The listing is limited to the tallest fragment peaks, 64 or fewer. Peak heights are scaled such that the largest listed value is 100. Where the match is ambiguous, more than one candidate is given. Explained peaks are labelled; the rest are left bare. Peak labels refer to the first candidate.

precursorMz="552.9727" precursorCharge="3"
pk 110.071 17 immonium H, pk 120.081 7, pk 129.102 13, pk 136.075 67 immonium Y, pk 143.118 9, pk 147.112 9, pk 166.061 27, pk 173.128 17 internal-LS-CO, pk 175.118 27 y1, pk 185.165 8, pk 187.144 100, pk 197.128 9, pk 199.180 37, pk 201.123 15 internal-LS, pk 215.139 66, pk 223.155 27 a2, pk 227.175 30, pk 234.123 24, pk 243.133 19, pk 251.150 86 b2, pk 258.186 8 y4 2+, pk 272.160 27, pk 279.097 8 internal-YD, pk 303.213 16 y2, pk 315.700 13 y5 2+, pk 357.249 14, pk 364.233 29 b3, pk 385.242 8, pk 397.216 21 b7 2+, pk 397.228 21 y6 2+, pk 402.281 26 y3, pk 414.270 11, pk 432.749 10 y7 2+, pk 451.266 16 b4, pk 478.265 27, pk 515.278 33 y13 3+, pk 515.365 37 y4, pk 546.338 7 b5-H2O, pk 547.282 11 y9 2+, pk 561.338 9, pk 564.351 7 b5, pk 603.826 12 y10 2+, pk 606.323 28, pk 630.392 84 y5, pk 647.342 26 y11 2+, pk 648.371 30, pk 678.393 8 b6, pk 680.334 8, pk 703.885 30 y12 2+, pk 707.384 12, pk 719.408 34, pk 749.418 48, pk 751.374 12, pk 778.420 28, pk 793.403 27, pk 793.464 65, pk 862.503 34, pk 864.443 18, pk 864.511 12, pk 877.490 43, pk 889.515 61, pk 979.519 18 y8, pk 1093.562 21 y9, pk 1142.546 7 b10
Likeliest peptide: LHLSLNDAYDLVKR
Probability correct: 99%
Elemental formula: C74H121N21O22
Precursor mass error: -1.9 ppm
Protein's organism: Homo sapiens

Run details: Organism(s): Homo sapiens. Sample details: clinical group: histologically normal; time: fetal; material: liver; extract: SDS-PAGE gel protein fractionation; method: gel fractionation, LTQ Orbitrap Velos; fraction: 13. The digest was prepared with trypsin. Peptides were fragmented with HCD.